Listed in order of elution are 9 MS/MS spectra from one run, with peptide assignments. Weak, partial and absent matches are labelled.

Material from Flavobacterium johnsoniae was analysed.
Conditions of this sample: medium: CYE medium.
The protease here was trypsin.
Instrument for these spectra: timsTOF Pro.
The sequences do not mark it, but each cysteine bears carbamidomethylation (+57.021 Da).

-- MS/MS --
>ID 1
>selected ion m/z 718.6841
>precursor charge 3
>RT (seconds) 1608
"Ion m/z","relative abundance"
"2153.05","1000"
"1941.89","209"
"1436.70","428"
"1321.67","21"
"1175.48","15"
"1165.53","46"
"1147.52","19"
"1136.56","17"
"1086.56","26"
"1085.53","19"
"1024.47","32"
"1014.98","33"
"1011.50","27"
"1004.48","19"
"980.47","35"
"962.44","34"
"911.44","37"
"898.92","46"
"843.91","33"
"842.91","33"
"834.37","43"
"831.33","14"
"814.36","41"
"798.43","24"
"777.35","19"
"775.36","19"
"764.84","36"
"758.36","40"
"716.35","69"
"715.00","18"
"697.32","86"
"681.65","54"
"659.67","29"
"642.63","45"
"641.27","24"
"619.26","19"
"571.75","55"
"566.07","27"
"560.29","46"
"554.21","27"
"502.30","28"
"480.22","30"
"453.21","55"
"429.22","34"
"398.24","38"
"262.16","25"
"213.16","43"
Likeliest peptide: no peptide assigned
Measured neutral mass: 2153.030 Da

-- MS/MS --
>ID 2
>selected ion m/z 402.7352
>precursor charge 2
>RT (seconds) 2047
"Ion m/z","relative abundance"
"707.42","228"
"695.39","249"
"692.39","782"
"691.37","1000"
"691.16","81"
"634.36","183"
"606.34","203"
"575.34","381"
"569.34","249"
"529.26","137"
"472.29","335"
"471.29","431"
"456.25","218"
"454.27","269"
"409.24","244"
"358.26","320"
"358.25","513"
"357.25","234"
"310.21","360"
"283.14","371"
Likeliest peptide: IGYNPLK
Confidence: 95%
Other contenders: n/a
Chemical formula: C38H61N9O10 | Calculated monoisotopic mass: 803.4541 Da | Intensity explained: 31% | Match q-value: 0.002 | Measured neutral mass: 803.456 Da
Fragment ions: 691.37 (y6), 471.29 (y4), 454.27 (y4-NH3), 357.25 (y3), 634.36 (y5)

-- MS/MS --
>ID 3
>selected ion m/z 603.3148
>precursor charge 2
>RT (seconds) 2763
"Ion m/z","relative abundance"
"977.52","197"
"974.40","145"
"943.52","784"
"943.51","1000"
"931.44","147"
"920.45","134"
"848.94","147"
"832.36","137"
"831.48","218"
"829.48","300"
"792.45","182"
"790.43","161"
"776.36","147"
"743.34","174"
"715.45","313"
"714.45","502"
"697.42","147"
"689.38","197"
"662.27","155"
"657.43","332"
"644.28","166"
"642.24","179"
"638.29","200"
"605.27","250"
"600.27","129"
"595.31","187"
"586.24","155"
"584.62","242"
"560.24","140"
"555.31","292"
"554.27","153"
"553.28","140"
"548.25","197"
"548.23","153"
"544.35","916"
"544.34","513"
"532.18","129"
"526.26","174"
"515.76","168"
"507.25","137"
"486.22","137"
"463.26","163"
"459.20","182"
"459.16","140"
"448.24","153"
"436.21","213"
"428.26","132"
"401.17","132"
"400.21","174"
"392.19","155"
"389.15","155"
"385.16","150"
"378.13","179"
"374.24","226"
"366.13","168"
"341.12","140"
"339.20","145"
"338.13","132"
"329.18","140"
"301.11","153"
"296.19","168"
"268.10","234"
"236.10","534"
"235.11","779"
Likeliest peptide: unassigned
Measured neutral mass: 1204.615 Da

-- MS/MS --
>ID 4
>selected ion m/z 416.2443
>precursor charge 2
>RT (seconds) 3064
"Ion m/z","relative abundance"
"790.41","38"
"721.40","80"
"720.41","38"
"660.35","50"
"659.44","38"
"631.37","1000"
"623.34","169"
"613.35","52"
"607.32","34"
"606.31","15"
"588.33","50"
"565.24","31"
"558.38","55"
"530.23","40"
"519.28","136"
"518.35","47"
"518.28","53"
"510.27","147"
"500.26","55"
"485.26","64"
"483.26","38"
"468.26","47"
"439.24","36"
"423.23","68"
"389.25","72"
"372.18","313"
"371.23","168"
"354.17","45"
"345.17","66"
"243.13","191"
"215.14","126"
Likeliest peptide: no confident match
Measured neutral mass: 830.474 Da

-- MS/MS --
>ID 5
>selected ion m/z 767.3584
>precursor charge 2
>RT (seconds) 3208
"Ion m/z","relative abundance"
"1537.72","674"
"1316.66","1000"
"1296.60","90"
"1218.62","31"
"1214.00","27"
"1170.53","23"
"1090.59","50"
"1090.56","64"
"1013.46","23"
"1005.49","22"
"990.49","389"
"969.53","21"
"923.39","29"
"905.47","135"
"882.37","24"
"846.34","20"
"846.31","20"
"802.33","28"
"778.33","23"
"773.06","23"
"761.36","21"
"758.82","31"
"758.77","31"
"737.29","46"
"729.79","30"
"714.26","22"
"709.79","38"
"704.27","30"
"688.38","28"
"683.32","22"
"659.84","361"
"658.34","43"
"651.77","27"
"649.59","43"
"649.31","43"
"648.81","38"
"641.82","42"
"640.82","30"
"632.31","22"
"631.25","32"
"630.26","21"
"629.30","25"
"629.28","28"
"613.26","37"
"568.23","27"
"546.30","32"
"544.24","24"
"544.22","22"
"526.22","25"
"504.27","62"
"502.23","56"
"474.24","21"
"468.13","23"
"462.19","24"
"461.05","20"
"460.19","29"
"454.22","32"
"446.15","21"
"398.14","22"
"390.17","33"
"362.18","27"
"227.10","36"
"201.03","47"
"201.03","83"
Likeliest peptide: unknown
Measured neutral mass: 1532.702 Da

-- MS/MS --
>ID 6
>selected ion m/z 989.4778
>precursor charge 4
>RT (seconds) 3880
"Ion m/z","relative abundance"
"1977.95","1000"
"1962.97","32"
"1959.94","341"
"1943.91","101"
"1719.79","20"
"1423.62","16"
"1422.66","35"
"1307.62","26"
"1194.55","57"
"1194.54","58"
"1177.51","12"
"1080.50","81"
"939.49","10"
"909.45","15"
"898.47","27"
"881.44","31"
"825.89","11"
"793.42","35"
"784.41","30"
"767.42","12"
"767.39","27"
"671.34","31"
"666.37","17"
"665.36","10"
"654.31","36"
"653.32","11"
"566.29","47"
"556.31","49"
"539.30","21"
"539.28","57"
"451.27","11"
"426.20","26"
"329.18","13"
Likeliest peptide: no peptide assigned
Measured neutral mass: 3953.882 Da

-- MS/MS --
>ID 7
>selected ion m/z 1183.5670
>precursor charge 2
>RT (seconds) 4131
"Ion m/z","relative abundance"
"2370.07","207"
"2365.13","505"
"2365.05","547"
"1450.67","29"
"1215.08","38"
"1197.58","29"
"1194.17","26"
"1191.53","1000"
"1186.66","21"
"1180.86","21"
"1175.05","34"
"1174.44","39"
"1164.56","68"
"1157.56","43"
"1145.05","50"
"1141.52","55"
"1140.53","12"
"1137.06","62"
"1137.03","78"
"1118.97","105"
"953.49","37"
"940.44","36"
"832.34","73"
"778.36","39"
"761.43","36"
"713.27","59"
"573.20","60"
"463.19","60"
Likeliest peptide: unidentified
Measured neutral mass: 2365.119 Da

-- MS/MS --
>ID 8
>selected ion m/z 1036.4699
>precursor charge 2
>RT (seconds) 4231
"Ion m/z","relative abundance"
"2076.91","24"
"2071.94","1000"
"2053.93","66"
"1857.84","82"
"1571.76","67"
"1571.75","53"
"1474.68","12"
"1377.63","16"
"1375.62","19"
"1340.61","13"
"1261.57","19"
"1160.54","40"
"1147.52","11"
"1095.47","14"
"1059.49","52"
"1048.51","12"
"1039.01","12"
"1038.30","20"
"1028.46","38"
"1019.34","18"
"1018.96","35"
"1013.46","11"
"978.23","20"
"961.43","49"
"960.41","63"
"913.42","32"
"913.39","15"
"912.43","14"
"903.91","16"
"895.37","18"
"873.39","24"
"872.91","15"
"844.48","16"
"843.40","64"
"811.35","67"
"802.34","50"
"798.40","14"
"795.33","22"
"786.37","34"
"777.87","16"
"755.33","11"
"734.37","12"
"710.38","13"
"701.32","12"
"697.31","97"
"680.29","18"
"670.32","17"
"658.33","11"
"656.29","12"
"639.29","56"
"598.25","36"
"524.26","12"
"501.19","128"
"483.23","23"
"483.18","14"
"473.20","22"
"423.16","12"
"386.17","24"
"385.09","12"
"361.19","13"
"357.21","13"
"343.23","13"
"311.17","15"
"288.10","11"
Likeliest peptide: unidentified
Measured neutral mass: 2070.925 Da

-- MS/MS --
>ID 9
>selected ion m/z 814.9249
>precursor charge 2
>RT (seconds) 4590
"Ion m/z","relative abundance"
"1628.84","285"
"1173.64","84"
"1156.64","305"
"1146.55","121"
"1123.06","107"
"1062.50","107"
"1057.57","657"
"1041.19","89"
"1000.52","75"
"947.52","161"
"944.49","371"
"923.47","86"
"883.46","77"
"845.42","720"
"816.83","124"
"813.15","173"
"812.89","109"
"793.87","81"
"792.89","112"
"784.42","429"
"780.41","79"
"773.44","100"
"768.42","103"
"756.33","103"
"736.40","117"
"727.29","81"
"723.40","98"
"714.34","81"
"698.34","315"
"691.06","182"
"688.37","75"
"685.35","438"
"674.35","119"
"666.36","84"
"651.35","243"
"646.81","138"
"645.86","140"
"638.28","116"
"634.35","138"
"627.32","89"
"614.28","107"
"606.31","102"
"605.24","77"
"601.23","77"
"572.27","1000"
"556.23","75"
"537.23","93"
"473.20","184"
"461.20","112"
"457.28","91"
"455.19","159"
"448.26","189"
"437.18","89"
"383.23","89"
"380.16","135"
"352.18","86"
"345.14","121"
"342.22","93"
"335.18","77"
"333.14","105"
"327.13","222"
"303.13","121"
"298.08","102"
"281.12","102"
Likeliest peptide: no peptide assigned
Measured neutral mass: 1627.835 Da